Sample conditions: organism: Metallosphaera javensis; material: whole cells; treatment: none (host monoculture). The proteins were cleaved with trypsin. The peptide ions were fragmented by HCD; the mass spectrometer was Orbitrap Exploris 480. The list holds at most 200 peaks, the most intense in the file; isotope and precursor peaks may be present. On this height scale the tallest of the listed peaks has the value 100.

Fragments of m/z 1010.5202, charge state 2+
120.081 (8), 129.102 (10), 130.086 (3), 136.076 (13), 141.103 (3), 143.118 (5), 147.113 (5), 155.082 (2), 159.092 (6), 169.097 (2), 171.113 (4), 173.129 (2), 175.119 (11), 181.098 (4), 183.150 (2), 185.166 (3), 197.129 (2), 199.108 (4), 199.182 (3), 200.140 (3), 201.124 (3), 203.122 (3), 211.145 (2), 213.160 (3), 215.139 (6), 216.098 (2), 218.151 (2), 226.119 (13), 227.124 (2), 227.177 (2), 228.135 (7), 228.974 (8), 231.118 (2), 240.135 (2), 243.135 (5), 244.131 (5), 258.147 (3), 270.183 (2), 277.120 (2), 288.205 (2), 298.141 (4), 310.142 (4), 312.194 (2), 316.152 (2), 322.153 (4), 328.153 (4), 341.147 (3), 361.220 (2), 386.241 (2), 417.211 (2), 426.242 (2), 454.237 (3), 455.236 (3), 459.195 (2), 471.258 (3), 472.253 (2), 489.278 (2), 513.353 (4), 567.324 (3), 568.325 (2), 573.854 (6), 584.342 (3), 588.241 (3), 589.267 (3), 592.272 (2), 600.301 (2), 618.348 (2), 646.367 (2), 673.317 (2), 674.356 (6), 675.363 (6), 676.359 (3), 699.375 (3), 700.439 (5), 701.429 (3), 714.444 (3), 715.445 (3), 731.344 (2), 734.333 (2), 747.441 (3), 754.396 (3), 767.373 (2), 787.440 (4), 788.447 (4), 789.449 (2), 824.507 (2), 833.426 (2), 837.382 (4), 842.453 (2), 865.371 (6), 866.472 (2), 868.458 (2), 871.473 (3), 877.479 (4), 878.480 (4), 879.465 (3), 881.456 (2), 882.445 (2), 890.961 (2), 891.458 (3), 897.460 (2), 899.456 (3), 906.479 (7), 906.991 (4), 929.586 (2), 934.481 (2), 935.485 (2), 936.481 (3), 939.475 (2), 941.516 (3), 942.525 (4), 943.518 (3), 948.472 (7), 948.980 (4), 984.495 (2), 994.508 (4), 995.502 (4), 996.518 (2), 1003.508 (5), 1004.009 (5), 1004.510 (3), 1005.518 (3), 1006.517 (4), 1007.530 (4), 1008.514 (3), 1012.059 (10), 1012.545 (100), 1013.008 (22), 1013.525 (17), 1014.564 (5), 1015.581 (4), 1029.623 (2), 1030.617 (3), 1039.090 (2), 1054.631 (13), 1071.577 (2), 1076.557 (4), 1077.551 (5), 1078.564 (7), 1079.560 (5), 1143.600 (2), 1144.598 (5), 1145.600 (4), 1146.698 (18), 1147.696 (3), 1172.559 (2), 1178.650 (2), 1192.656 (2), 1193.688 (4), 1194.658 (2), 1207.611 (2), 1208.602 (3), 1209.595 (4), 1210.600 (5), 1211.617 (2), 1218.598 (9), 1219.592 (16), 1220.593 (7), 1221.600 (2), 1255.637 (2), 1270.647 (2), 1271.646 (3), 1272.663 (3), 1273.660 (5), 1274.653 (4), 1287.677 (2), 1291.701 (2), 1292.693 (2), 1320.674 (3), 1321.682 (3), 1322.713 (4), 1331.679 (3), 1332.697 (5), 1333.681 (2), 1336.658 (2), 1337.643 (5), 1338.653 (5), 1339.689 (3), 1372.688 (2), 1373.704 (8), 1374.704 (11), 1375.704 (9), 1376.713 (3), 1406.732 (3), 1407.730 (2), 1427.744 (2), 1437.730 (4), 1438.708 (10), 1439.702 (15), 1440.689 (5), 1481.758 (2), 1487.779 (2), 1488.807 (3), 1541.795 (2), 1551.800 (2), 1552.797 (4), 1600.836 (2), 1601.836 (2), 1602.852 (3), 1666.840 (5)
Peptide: GSVLNITQMAAM[Oxidation]LGQQSVR [80%]; alternatively GSVLNITQM[Oxidation]AAMLGQQSVR [10%]
Assigned peaks, taking the likeliest candidate: y1 175.119, b3-H2O 226.119, b3-H2O iso1 227.124, b3 244.131, y3 361.220, b5-NH3 454.237, b5 471.258, y4-NH3 472.253, y4 489.278, b6 584.342, y6 674.356, y6 iso1 675.363, y7 787.440, y8 934.481, y8 iso1 935.485, y9-CH4SO 941.516, y10 1076.557, y11-CH4SO 1143.600, y11 1207.611